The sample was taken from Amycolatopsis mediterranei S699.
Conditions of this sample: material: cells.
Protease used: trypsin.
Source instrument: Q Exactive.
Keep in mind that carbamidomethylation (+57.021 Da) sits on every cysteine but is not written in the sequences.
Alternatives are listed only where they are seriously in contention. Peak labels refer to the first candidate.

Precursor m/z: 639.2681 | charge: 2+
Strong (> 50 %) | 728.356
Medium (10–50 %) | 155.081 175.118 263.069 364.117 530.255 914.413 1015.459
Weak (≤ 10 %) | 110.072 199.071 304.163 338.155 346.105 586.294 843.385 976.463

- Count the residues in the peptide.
  Residues: 11.

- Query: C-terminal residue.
  Arginine [R].

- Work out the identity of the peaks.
  175.118: y1; 304.163: y2; 530.255: y4; 728.356: y6; 843.385: y7; 914.413: y8; 1015.459: y9; 263.069: b2; 364.117: b3; 199.071: b2-CH4SO; 346.105: b3-H2O

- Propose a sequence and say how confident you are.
  M[+15.9949]DTADPTPEER, confident

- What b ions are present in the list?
  b2 and b3.

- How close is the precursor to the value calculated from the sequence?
  Calculated m/z: 639.2693; error: -2.0 ppm.

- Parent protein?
  Microsomal epoxide hydrolase (RAM_40085, A0A9R0UD15), residues 199 to 209.